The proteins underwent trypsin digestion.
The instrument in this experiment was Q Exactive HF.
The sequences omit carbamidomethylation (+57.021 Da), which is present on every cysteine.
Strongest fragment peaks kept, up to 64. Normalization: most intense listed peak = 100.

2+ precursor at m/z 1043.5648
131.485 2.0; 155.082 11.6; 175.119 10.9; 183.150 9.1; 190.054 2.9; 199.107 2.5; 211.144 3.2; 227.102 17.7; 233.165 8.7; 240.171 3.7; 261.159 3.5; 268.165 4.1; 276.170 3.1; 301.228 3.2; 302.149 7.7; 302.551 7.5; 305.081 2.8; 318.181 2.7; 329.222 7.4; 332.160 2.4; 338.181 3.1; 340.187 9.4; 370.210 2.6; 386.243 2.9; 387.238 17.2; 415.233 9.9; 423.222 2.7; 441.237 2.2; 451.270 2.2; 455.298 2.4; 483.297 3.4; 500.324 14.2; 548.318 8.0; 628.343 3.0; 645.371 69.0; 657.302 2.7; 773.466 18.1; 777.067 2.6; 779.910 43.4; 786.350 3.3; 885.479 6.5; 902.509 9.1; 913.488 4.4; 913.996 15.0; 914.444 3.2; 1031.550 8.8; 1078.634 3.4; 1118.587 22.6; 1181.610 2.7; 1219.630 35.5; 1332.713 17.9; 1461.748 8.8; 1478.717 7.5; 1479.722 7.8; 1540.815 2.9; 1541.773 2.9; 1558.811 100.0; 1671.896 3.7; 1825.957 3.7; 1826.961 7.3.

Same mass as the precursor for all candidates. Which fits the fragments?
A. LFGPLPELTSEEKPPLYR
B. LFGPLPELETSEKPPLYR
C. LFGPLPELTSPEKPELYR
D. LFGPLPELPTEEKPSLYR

Option: A; peptide: LFGPLPELTSEEKPPLYR. Count the b and y ions that match: 20 for A, 18 for B, 16 for C and 14 for D.

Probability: 99%
Peak annotations:
1558.811 y13
645.371 y5
779.910 y13 2+
1219.630 y10
1118.587 y9
773.466 y6
1332.713 y11
227.102 internal-PE
387.238 a4
155.082 internal-GP
175.119 y1
415.233 b4
340.187 internal-LPE
902.509 y7
183.150 internal-PL-CO
1031.550 y8
1461.748 y12
233.165 a2
548.318 y4
302.149 internal-FGP
1826.961 y16 iso1
885.479 y7-NH3
913.488 y16 2+
268.165 internal-GPL
1825.957 y16
1671.896 y14
261.159 b2
211.144 internal-PL
338.181 y2
628.343 y5-NH3
1541.773 y13-NH3
318.181 b3
199.107 internal-PE-CO
441.237 internal-PELT
451.270 y3